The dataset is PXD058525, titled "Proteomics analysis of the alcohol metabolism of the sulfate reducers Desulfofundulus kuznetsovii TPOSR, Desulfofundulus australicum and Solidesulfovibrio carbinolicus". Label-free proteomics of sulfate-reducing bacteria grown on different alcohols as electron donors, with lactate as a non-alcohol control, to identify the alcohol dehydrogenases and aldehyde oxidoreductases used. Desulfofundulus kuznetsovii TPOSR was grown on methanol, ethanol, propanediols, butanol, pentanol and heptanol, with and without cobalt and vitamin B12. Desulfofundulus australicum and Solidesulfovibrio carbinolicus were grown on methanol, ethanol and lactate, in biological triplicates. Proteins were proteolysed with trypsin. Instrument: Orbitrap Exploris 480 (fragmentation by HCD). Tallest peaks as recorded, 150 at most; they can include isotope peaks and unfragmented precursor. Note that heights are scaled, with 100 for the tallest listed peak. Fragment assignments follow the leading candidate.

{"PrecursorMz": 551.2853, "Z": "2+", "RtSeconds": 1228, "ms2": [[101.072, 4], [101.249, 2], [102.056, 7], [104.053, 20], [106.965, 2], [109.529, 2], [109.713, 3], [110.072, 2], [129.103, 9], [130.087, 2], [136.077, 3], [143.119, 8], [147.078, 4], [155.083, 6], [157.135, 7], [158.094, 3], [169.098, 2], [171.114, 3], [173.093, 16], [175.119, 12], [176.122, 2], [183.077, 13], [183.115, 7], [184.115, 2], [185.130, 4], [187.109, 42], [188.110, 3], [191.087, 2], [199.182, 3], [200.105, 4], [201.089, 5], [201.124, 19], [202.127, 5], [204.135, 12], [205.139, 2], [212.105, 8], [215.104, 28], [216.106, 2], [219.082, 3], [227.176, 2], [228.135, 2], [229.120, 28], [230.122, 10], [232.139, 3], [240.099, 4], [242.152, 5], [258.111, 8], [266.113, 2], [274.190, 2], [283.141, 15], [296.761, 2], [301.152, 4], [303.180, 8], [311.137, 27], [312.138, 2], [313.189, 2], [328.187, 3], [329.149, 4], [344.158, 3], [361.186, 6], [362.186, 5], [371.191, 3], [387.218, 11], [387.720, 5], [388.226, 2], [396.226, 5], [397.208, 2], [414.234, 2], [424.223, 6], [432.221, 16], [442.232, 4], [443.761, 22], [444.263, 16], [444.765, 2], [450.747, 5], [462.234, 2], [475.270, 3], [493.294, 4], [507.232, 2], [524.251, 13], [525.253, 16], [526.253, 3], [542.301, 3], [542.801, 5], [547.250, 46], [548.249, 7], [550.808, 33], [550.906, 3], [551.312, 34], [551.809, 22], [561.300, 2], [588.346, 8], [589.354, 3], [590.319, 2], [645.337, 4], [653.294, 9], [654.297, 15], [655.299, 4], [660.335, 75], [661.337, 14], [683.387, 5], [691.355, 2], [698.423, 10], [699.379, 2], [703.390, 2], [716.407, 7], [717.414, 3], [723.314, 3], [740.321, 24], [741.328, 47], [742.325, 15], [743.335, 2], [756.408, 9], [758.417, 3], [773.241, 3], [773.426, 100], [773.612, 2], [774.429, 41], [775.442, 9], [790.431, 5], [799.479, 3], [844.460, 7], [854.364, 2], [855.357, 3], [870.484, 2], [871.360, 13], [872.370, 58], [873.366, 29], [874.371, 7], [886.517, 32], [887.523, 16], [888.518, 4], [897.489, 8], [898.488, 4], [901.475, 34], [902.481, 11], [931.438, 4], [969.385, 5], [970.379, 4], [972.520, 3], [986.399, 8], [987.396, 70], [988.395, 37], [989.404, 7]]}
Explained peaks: 175.119: y1 +R, 232.139: y2 +G, 303.180: y3 +A, 432.221: y4 +E, 547.250: y5 +D, 660.335: y6 +L, 773.426: y7 +L, 387.218: y7^2, 844.460: y8 +A, 901.475: y9 +G, 972.520: y10 +A, 201.089: b2 +EA, 258.111: b3 +G, 329.149: b4 +A, 442.232: b5 +L, 158.094: y1-NH3, 183.077: b2-H2O, 240.099: b3-H2O, 311.137: b4-H2O, 424.223: b5-H2O, 102.056: a1, 173.093: a2, 301.152: a4, 200.105: internal AGA, 242.152: internal GAL, 313.189: internal AGAL, 176.122: y1 M+1, 312.138: b4-H2O M+1, 387.720: y7^2 M+1, 388.226: y7^2 M+2, 548.249: y5 M+1, 661.337: y6 M+1, 774.429: y7 M+1, 902.481: y9 M+1
Likeliest peptide: EAGALLDEAGR
Estimated probability: 99%
Other candidates: none in contention
Mods: none; Monoisotopic mass: 1100.5462 Da; Intensity explained: 33%; Protein match: Chemotaxis protein (C3Y92_13255, A0A4P6HLV4); Residues: 110-120; Order not shown by the fragments: none
Probably mixed in: DVIGQLRDGK, 2+, precursor 550.81. Ions: 204.135: y2, 215.104: b2, 328.187: b3, 588.346: y5, 716.407: y6, 886.517: y8, 897.489: b8